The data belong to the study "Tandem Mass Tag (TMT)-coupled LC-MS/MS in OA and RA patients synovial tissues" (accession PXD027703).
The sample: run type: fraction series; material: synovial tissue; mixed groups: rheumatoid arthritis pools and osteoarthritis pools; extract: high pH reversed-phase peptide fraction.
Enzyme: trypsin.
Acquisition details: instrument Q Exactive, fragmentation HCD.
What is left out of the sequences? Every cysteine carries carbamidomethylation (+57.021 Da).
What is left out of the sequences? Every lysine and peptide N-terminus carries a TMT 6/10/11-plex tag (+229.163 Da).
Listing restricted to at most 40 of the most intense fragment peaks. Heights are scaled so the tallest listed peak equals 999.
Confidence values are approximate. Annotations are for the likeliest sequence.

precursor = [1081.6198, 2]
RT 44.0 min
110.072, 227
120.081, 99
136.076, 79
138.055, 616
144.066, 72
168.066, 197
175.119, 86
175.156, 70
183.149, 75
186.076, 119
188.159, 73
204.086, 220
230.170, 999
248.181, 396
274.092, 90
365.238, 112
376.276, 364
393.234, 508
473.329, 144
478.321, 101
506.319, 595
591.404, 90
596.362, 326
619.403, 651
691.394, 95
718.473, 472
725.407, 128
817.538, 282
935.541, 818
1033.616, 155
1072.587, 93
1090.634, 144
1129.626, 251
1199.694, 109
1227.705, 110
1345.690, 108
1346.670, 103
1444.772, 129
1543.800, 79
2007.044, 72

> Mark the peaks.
{"376.276": "y1 +K", "596.362": "y3 +GY", "725.407": "y4 +E", "935.541": "y6 +PL", "1129.626": "y8 +GH", "1345.690": "y10 +TD", "1444.772": "y11 +V", "393.234": "b1 +Y", "506.319": "b2 +L", "619.403": "b3 +I", "718.473": "b4 +V", "817.538": "b5 +V", "1033.616": "b7 +TD", "1090.634": "b8 +G", "1227.705": "b9 +H", "365.238": "a1", "478.321": "a2", "591.404": "a3", "1199.694": "a9", "110.072": "immonium H", "136.076": "immonium Y", "230.170": "whole tag"}

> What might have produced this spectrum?
YLIVVTDGHPLEGYK - near certain

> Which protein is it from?
Collagen alpha-1(VI) chain (COL6A1, P12109), residues 152 to 166.